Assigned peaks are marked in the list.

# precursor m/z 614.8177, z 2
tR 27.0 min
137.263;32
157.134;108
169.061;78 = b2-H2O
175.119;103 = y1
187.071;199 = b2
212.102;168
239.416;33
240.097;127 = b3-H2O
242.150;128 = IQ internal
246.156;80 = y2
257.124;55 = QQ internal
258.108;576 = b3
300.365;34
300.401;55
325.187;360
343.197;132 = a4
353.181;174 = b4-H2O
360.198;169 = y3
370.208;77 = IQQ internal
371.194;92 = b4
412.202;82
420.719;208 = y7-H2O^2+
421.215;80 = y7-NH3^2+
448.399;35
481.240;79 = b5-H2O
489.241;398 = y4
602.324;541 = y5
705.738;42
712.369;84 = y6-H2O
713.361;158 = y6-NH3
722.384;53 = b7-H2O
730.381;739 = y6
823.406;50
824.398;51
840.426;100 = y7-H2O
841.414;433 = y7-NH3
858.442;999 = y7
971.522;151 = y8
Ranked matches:
1. EGAIQQLENAR [99%]
PTMs: none
Calculated mass: 1227.6208 Da
Precursor error: +0.1 ppm
Share of listed intensity explained: 85%
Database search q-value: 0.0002
Protein match: ATP synthase subunit b, chloroplastic (atpF, P56759)
Organism: Arabidopsis thaliana
Residues whose order the peaks leave open: E1-G2

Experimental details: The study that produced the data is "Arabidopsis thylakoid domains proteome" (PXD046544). The sample was sourced from Arabidopsis thaliana. Experimental condition: strain: Col-0; genotype: wild type; material: thylakoid stroma lamellae fraction. Digestion: trypsin. Fragmentation was carried out by HCD, with Q Exactive as the instrument.